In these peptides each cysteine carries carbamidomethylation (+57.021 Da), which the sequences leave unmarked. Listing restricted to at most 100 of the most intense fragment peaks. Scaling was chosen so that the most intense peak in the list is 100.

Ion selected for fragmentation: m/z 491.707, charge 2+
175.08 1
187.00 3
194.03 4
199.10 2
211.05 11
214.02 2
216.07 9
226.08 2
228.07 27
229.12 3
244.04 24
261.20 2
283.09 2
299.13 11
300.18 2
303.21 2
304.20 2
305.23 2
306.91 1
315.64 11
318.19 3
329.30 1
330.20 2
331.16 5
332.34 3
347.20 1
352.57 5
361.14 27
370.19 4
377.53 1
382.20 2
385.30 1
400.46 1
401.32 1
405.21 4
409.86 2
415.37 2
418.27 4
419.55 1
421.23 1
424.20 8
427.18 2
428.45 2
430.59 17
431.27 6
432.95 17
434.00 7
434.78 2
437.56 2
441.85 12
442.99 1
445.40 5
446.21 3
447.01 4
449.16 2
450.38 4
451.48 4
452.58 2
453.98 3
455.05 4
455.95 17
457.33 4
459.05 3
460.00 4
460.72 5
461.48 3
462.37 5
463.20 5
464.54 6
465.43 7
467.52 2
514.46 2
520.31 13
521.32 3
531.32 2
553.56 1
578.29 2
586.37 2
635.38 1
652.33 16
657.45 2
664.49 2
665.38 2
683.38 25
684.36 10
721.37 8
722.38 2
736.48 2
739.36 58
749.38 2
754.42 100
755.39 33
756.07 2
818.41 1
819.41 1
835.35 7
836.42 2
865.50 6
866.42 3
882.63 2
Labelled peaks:
mz,ion
739.36,y7
244.04,b2
652.33,y6
216.07,a2
721.37,y7-H2O
331.16,b3
405.21,y4
318.19,y3
261.20,y2
303.21,a3
Top candidate: GWSCSSGNK [99%]
PTMs: only the fixed ones
Monoisotopic mass: 981.3974 Da
Cleavages seen: 5 of 8
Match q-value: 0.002
Residues whose order the peaks leave open: G1-W2, C4-S5, N8-K9

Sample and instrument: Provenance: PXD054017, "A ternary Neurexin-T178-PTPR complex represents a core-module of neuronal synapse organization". The study's record names Mus musculus and Rattus norvegicus. Recorded for this sample: material: brain membrane fraction; treatment: affinity purification with anti-NRX1-3; method: Orbitrap Elite, CID top10. Digestion: trypsin. The fragments were produced by CID. Low-resolution MS/MS; allow 0.5 m/z on fragment masses.